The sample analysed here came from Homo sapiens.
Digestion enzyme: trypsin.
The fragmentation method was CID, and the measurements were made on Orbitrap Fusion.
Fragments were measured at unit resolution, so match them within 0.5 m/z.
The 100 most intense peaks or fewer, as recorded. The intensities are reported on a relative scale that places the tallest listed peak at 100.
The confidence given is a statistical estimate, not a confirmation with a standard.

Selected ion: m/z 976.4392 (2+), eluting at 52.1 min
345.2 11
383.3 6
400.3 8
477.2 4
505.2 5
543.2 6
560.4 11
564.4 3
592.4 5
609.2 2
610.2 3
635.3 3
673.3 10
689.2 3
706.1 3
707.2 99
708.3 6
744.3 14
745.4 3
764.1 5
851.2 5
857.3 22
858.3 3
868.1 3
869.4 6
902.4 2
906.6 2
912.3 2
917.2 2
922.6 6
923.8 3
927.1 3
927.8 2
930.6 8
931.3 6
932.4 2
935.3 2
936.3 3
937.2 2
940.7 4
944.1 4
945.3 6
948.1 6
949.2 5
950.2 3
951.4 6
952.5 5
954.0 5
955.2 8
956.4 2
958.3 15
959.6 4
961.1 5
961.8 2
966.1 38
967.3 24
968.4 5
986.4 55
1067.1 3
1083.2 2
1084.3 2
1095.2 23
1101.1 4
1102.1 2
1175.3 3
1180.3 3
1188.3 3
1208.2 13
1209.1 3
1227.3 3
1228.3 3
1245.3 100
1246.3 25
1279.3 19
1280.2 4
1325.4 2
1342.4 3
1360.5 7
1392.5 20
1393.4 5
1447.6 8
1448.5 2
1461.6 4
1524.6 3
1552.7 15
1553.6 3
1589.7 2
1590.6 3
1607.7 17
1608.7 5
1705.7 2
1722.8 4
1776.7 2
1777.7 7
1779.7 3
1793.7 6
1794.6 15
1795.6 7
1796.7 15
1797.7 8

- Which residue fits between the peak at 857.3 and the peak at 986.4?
  Difference 129.1, in line with glutamate (E) (residue mass 129.0).

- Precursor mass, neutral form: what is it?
  The calculation (m/z − 1.00728) × 2 returns 1950.864 Da.

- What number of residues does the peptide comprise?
  15 residues.

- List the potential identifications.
  [TMT6plex]-DC[Carbamidomethyl]SDGSDELALC[Carbamidomethyl]PQR
Reliability: 0.99

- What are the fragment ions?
  1245.3 is y(11) | 707.2 is b(4) | 986.4 is y(8) | 966.1 is b(7) | 1246.3 is y(11) 13C | 1095.2 is b(8) | 857.3 is y(7) | 1392.5 is b(11) | 1279.3 is b(10) | 1607.7 is y(14) | 1552.7 is b(12) | 744.3 is y(6) | 1208.2 is b(9) | 560.4 is y(4) | 345.2 is b(1) | 673.3 is y(5) | 1447.6 is y(13) | 400.3 is y(3) | 1360.5 is y(12) | 1777.7 is b(14) | 708.3 is b(4) 13C | 948.1 is b(7)-H2O | 543.2 is y(4)-NH3 | 505.2 is b(2) | 1608.7 is y(14) 13C | 592.4 is b(3) | 851.2 is b(6) | 1393.4 is b(11) 13C | 1280.2 is b(10) 13C | 477.2 is a(2) | 689.2 is b(4)-H2O | 1553.6 is b(12) 13C | 1209.1 is b(9) 13C | 858.3 is y(7) 13C | 1590.6 is y(14)-NH3 | 745.4 is y(6) 13C | 1448.5 is y(13) 13C

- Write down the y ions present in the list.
  y3, y4, y5, y6, y7, y8, y11, y12, y13 and y14.

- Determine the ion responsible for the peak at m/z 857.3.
  That's y(7) at m/z 857.3, in other words the last 7 residues (LALCPQR), charge 1+.

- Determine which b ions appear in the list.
  b1, b2, b3, b4, b6, b7, b8, b9, b10, b11, b12 and b14.